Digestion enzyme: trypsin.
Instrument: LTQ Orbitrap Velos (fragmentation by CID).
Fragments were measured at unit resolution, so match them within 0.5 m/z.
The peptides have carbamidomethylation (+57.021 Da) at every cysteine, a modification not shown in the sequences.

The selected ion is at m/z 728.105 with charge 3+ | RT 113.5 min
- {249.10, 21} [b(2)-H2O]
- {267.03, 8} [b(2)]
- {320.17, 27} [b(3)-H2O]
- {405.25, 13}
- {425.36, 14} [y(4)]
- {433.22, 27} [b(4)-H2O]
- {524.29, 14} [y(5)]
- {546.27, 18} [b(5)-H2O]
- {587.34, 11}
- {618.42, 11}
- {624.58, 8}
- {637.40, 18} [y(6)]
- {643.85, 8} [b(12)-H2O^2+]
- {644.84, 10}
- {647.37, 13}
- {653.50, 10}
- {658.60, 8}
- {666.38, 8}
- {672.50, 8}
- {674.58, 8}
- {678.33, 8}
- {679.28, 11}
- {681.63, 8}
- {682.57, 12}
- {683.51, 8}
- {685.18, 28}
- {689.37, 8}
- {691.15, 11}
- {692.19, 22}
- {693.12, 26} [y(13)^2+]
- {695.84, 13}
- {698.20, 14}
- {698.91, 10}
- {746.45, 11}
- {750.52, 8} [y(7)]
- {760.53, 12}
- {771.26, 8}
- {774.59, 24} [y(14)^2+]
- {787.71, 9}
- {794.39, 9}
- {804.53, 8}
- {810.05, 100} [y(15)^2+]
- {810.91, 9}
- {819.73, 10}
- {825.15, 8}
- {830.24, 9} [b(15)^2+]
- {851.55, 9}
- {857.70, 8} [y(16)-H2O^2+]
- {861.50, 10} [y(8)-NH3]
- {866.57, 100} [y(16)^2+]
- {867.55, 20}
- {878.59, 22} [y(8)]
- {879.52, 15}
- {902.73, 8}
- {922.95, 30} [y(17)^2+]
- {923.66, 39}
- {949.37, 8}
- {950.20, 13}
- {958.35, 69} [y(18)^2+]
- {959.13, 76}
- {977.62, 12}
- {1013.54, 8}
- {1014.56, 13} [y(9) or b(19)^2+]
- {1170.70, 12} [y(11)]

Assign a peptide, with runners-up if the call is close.
EHALLAYTLGVK(+8)QLIVGVNK(+8)
How sure: high

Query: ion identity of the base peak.
m/z 810.05 is identified as y(15)^2+, representing the last 15 residues (AYTLGVKQLIVGVNK), charge 2+.

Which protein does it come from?
Elongation factor 1-alpha 1 (EEF1A1, P68104), residues 135 to 154 (shared; other genes: 2).

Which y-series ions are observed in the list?
y4, y5, y6, y7, y8, y11, y13, y14, y15, y16, y17 and y18.